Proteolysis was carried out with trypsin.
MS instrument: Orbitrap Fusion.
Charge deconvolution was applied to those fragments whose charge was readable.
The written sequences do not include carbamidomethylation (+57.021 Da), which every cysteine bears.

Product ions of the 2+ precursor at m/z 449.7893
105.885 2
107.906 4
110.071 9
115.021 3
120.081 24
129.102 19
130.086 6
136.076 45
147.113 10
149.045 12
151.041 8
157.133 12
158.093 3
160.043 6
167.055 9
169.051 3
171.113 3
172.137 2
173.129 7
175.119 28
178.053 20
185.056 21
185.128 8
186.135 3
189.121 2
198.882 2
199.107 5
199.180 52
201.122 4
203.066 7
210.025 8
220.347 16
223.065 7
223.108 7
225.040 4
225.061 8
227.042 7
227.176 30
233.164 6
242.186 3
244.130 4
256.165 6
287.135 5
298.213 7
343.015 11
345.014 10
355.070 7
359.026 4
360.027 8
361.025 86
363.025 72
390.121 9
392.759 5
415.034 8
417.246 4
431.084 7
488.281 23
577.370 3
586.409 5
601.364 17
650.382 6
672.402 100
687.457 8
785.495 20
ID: ILAIAIER [less likely, 35%]; alternatively LLAIAIER [less likely, 30%]; alternatively LLAIALER [less likely, 30%]
Mass alone cannot separate the I and L versions.
Precursor neutral mass: 897.564 Da
Explained peaks (top candidate):
m/z 158.093: y1-17
m/z 175.119: y1
m/z 199.180: a2
m/z 227.176: b2
m/z 256.165: AIA internal
m/z 287.135: y2-17
m/z 298.213: b3
m/z 417.246: y3
m/z 488.281: y4
m/z 601.364: y5
m/z 672.402: y6
m/z 785.495: y7